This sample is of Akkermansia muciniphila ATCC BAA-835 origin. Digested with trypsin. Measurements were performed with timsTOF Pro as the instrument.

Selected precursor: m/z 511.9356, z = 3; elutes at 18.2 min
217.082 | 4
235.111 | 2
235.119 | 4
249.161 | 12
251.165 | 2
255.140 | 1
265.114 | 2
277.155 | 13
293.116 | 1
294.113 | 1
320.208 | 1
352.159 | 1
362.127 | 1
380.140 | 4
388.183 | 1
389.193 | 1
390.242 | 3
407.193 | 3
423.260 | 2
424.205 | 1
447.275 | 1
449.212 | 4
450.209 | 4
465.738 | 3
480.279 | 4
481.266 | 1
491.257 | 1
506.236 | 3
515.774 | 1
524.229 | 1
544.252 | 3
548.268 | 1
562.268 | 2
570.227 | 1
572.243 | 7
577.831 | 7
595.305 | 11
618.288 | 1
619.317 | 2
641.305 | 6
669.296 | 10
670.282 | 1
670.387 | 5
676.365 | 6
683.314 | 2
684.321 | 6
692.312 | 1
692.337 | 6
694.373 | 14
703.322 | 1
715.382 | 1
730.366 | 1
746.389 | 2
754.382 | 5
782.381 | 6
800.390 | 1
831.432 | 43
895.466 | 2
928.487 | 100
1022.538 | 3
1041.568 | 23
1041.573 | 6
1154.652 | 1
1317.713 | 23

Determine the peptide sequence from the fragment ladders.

The precursor at m/z 511.9356, charge 3+, has a neutral mass of 1532.785 Da.

Beginning at water plus a proton (19.018), read the y ions from the C-terminus:
y? 423.260: +404.242 = an unresolved gap
y? 480.279: +57.019 = G
y? 595.305: +115.026 = D
y? 694.373: +99.068 = V
y? 831.432: +137.059 = H
y? 928.487: +97.055 = P
y? 1041.573: +113.086 = L/I
y? 1154.652: +113.079 = L/I
y? 1317.713: +163.061 = Y
From the last y ion to the intact peptide (MH+): 216.08 = possibly D + T, or E + S

The b ladder begins at 1.007 (a proton) and is read from the N-terminus:
b2 217.082: +216.075 = possibly D + T, or E + S
b3 380.140: +163.058 = Y

These steps get as far as (216.075 Da)YLLPHVDG(404.242 Da), leaving the gaps open. I and L are not distinguished.

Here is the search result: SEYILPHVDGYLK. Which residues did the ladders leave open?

SE weighs 216.075, for the gap of 216.075.
YLK weighs 404.242, for the gap of 404.242.
Total: 1532.787 Da calculated, 1532.785 Da from the precursor.

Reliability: 0.99
Labelled peaks: 423.26 [y3], 480.28 [y4], 595.31 [y5], 694.37 [y6], 831.43 [y7], 928.49 [y8], 1041.57 [y9], 1154.65 [y10], 577.83 [y10++], 1317.71 [y11], 217.08 [b2], 380.14 [b3], 676.37 [y6-H2O], 235.12 [int(PH)], 249.16 [int(YI-CO)], 277.16 [int(YI)], 352.16 [int(HVD)], 449.21 [int(PHVD)], 506.24 [int(PHVDG)], 669.30 [int(PHVDGY)]